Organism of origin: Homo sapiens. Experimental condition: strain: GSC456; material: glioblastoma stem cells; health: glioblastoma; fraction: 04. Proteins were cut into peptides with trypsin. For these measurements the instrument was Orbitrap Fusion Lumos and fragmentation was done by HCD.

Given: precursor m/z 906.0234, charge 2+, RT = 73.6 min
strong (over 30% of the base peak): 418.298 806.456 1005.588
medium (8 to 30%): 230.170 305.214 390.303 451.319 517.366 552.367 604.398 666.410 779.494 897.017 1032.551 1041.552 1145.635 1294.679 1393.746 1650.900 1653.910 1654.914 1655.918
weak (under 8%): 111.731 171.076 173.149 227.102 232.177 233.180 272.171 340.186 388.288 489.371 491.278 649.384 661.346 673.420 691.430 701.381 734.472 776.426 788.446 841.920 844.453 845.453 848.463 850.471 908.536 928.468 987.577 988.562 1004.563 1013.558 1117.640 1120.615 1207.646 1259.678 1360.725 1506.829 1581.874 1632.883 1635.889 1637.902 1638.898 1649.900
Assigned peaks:
451.319 y1 +K(tmtpro)
552.367 y2 +T
666.410 y3 +N
779.494 y4 +I
908.536 y5 +E
1005.588 y6 +P
1120.615 y7 +D
1207.646 y8 +S
1294.679 y9 +S
1393.746 y10 +V
418.298 b1 +(tmtpro)-L
517.366 b2 +V
604.398 b3 +S
691.430 b4 +S
806.456 b5 +D
1032.551 b7 +PE
1145.635 b8 +I
1259.678 b9 +N
1360.725 b10 +T
649.384 y3-NH3
987.577 y6-H2O
988.562 y6-NH3
673.420 b4-H2O
788.446 b5-H2O
390.303 a1
489.371 a2
1004.563 a7
1117.640 a8
897.017 prec-H2O++
227.102 internal-PE
340.186 internal-PEI
305.214 tag ion
Rank 1: (tmtpro)-LVSSDPEINTK(tmtpro)
Estimated probability: 99%
Modified residues: a TMTpro tag on the N-terminus and a TMTpro tag on K11; Molecular formula: C67[13C]14H137N15[15N]4O26; Calculated monoisotopic mass: 1810.0333 Da; Precursor mass error: -0.6 ppm; Intensity explained: 75%; Residues the ladder does not order: none